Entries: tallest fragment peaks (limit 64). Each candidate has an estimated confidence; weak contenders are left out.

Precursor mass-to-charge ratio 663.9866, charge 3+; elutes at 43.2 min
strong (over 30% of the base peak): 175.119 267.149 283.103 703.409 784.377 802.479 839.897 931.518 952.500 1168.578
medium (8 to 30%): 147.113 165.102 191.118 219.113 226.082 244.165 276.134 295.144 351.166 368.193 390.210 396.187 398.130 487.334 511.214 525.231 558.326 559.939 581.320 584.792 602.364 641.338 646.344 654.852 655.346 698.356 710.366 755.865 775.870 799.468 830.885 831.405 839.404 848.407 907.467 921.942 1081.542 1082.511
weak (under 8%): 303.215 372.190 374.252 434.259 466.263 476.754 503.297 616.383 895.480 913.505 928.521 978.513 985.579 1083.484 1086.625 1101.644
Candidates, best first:
1. FFQGDNLSEGGKEFMKR - very strong, 99%
Mods: none
Molecular formula: C88H132N24O27S
Theoretical neutral mass: 1988.9414 Da
Error: -1.7 ppm
Bond coverage: 15 of 16
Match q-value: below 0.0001
Measured neutral mass: 1988.938 Da
Stretches of unproven order: G11-K12
Matched peaks:
175.119: y1
267.149: a2
276.134: internal-FQ
295.144: b2
303.215: y2
372.190: internal-EGGK
434.259: y3
476.754: y8^2+
581.320: y4
584.792: y10^2+
641.338: y11^2+
698.356: y12^2+
710.366: y5
755.865: y13^2+
775.870: y14-NH3^2+
784.377: y14^2+
839.404: y15-H2O^2+
839.897: y15-NH3^2+
848.407: y15^2+
895.480: y7
921.942: y16^2+
952.500: y8
1081.542: y9
1168.578: y10

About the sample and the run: The biological source of the sample is Maribacter sp. MAR_2009_72. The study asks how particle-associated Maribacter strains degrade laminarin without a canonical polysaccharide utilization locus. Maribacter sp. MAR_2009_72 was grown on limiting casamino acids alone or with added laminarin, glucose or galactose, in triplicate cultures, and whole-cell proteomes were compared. Sample details: strain: MAR_2009_72 (DSM 29384); material: cells; medium: HaHa_100V with 0.3 g/L casamino acids; treatment: galactose; dose: 2 g/L; time: harvest at OD600 0.25. The protease here was trypsin. Measured on Q Exactive HF (HCD).